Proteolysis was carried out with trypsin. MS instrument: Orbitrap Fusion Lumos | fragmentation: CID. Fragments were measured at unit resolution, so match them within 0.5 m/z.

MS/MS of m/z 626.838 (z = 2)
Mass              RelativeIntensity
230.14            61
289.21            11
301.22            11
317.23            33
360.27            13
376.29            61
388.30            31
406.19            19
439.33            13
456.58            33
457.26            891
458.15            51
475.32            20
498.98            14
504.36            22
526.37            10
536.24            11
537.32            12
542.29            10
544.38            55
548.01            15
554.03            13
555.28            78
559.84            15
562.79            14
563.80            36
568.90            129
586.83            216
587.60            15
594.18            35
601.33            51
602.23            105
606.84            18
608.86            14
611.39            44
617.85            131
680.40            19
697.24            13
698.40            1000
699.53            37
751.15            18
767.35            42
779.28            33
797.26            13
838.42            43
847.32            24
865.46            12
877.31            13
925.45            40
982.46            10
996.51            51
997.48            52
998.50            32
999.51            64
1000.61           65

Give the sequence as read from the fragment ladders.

Since the precursor at m/z 626.838 has charge 2+, its neutral mass is 1251.661 Da.

y series, C-terminal end first, starting from the mass of water plus a proton (19.018):
y1 376.29: +357.27 = K(+229.16)
y2 504.36: +128.07 = Q
y3 601.33: +96.97 = P
y4 698.40: +97.07 = P
Whole peptide (MH+) minus the last y ion: 554.27 = a stretch that the mass alone does not identify

Take a proton (1.007) as the start and read the b series from the N-terminus:
b1 317.23: +316.22 = S with the terminal +229.16
b2 388.30: +71.07 = A
b(n) 555.28: +166.98 = a stretch that the mass alone does not identify

Reading, N- to C-terminus: [TMT6plex]-SA(166.98 Da)PPQK[TMT6plex] (unresolved stretches are given as masses).

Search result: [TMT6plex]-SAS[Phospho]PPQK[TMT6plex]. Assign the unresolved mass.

The gap of 166.98 is S[Phospho], calculated 166.998.
Its calculated mass is 1251.663 Da, and the precursor gives 1251.661.

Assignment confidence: 99%
Labelled peaks: 317.23 is b1, 376.29 is y1, 388.30 is b2, 457.26 is b3-H3PO4, 458.15 is b3-H3PO4 13C, 504.36 is y2, 555.28 is b3, 601.33 is y3, 617.85 is precursor-H2O(2+), 698.40 is y4, 699.53 is y4 13C, 767.35 is y5-H3PO4, 779.28 is b6-H3PO4, 838.42 is y6-H3PO4, 847.32 is y5-H2O